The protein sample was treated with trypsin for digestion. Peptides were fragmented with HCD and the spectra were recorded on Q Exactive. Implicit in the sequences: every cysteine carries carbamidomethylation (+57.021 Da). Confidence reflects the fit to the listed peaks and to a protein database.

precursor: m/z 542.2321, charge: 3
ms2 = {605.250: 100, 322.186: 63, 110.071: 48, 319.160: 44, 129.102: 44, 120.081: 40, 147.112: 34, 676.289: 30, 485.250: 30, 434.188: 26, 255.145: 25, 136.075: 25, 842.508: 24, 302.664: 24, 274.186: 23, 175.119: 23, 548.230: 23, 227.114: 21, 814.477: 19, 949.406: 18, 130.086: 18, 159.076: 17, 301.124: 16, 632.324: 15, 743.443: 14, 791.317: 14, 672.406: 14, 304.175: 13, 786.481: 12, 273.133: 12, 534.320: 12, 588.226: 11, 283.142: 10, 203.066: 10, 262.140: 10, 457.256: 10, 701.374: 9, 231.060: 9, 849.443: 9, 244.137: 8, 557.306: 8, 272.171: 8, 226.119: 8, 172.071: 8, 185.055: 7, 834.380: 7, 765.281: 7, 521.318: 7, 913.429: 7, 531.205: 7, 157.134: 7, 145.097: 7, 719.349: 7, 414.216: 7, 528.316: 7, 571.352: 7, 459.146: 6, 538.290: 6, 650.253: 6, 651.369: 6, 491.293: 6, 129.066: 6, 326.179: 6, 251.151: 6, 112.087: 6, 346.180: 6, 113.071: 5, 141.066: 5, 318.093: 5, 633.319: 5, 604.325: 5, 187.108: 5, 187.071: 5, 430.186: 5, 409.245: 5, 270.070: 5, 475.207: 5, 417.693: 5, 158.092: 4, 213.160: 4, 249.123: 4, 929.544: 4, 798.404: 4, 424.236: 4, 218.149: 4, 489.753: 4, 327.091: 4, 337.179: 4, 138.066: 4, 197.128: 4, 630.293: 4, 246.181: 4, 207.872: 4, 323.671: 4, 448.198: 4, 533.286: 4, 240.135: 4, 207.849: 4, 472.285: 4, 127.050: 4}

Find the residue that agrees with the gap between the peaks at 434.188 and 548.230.
Delta = 114.042; match: asparagine (N) (residue mass 114.043).

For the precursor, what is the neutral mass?
The value is 1623.674 Da, the product of (m/z − 1.00728) and 3.

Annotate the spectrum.
147.112 (y1) | 262.140 (y2) | 319.160 (y3) | 434.188 (y4) | 548.230 (y5) | 605.250 (y6) | 676.289 (y7) | 791.317 (y8) | 322.186 (b3) | 485.250 (b4) | 632.324 (b5) | 719.349 (b6) | 834.380 (b7) | 417.693 (b7++) | 949.406 (b8) | 475.207 (b8++) | 129.102 (y1-H2O) | 130.086 (y1-NH3) | 531.205 (y5-NH3) | 588.226 (y6-NH3) | 304.175 (b3-H2O) | 157.134 (a2) | 457.256 (a4) | 604.325 (a5) | 129.066 (internal-AG) | 159.076 (internal-DA-CO) | 172.071 (internal-GN) | 185.055 (internal-SD-H2O) | 187.071 (internal-DA) | 203.066 (internal-SD) | 231.060 (internal-DD) | 251.151 (internal-LH) | 318.093 (internal-SDD) | 414.216 (internal-LHY) | 448.198 (internal-HYF) | 110.071 (Imm-H) | 120.081 (Imm-F) | 136.075 (Imm-Y)

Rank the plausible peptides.
ALHYFSDDAGNDGDK
Est. probability: 99%